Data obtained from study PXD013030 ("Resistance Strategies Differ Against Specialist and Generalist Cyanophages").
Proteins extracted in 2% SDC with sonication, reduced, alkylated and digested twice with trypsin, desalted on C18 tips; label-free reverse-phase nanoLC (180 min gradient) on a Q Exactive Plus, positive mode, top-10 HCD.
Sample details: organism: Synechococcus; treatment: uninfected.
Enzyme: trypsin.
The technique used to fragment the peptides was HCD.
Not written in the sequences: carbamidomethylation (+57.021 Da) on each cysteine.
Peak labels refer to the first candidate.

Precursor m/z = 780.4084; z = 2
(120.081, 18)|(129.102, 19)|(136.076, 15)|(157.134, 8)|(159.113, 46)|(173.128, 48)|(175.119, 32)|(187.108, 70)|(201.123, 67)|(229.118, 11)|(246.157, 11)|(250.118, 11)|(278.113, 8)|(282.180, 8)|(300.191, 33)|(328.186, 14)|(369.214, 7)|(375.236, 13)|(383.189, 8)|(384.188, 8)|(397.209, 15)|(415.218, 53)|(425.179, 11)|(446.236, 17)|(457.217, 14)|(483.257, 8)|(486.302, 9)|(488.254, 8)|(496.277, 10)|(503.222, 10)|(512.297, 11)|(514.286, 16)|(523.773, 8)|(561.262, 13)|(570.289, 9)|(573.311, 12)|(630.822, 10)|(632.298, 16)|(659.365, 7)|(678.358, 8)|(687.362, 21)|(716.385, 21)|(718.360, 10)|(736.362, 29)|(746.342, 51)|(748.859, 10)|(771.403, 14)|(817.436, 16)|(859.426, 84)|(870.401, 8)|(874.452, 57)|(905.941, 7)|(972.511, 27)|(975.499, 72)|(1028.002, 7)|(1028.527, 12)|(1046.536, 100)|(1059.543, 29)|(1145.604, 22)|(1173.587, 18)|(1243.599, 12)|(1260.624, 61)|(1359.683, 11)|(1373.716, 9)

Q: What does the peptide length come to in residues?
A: A total of 15 residues.

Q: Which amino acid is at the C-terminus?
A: It is arginine (R).

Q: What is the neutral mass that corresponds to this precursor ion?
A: The neutral mass is 1558.802 Da, from (m/z − 1.00728) × 2.

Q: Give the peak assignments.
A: y1 +R at 175.119; y3 +SI at 375.236; y4 +H at 512.297; y5 +F at 659.365; y6 +G at 716.385; y7 +T at 817.436; y8 +G at 874.452; y9 +T at 975.499; y9^2 at 488.254; y10 +A at 1046.536; y10^2 at 523.773; y11 +V at 1145.604; y11^2 at 573.311; y12 +D at 1260.624; y12^2 at 630.822; y13 +L at 1373.716; y13^2 at 687.362; b2 +SV at 187.108; b3 +L at 300.191; b4 +D at 415.218; b5 +V at 514.286; y10-18 at 1028.527; y12-17 at 1243.599; y13-18^2 at 678.358; b3-18 at 282.180; b4-18 at 397.209; b5-18 at 496.277; a2 at 159.113; p-18^2 at 771.403; int. SI-28 at 173.128; int. SI at 201.123; int. LD at 229.118; int. VLD at 328.186; imm F at 120.081

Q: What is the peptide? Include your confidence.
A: SVLDVATGTGFHSIR 0.90